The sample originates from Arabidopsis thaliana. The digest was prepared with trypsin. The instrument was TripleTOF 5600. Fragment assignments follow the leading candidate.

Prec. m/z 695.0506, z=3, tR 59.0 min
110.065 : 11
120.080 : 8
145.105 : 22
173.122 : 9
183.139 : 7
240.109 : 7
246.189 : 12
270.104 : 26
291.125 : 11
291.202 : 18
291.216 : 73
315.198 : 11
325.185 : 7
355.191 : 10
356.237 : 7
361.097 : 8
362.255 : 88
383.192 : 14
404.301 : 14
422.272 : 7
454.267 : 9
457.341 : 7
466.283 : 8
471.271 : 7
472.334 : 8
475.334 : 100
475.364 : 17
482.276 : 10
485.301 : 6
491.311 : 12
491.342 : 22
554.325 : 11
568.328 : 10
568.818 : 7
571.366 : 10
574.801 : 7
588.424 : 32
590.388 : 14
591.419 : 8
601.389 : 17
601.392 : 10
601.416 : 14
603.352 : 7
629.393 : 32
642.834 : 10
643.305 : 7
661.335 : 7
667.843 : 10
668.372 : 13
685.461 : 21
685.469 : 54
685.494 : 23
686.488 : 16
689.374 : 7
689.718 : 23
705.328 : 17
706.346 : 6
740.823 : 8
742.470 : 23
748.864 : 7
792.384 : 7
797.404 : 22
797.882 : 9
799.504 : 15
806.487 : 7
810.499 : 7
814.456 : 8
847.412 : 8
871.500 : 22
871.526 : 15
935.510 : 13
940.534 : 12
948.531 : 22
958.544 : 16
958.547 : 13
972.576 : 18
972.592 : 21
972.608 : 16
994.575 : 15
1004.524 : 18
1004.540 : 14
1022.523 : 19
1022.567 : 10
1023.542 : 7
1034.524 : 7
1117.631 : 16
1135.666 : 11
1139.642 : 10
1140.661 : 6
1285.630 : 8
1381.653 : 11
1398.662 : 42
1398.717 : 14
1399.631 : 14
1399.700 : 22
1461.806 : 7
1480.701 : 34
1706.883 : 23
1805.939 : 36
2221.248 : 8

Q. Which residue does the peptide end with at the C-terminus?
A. The residue is lysine (K).

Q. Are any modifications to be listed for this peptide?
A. Yes - an iTRAQ 4-plex tag on the N-terminus, oxidation on M1, an iTRAQ 4-plex tag on K2, methylthio (MMTS) blocking on C8 and an iTRAQ 4-plex tag on K14.

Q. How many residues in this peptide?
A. 14 residues long.

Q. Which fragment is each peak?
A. y1 = 291.216, int. NPI = 325.185, int. C[Methylthio]NP = 361.097, y2 = 362.255, y3 = 475.334, b7^2 = 568.328, y4 = 588.424, y5 = 685.469, p-NH3^3 = 689.374, b4-CH4SO = 742.470, y6 = 799.504, b5 = 935.510, y7 = 948.531, b6-CH4SO = 958.544, b6-H2O = 1004.540, b6 = 1022.523, b7-H2O = 1117.631, b9-NH3 = 1381.653, b9 = 1398.662

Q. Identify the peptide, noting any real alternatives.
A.
* [iTRAQ4plex]-M[Oxidation]K[iTRAQ4plex]ELESIC[Methylthio]NPIIAK[iTRAQ4plex] (firm, 99%)